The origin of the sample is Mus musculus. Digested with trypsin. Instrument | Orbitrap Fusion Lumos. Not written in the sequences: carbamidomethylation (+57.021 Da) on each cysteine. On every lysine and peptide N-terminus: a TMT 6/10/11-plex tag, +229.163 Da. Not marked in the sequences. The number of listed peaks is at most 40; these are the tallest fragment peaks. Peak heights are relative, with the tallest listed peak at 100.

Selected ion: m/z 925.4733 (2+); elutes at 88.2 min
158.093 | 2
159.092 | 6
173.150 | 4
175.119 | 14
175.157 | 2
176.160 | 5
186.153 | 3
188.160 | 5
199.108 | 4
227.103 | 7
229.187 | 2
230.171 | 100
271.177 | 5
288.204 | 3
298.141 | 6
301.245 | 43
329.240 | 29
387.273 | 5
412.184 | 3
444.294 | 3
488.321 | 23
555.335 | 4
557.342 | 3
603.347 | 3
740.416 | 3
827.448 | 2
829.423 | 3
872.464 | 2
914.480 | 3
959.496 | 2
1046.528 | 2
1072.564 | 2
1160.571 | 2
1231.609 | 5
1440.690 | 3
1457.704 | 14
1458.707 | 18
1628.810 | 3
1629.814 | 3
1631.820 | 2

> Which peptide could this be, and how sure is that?
VPEANSSWM(ox)DTVIR
Match confidence: 99%

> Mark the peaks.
{"175.119": "y1", "288.204": "y2", "387.273": "y3", "488.321": "y4", "603.347": "y5", "329.240": "b1", "555.335": "b3", "740.416": "b5", "827.448": "b6", "914.480": "b7", "158.093": "y1-NH3", "271.177": "y2-NH3", "872.464": "y7-CH4SO", "959.496": "y8-CH4SO", "1046.528": "y9-CH4SO", "1160.571": "y10-CH4SO", "1231.609": "y11-CH4SO", "1457.704": "y13-CH4SO", "301.245": "a1", "199.108": "internal PE-CO", "227.103": "internal PE", "298.141": "internal PEA", "412.184": "internal PEAN", "159.092": "W immonium", "230.171": "tag ion", "1458.707": "y13-CH4SO iso1"}

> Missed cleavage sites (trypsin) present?
No site was missed.

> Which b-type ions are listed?
b1, b3, b5, b6 and b7.

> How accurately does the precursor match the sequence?
Referenced to the computed m/z of 925.4694, the error is +4.2 ppm.

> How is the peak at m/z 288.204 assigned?
It is y2 at m/z 288.204: the last 2 residues (IR), charge 1+.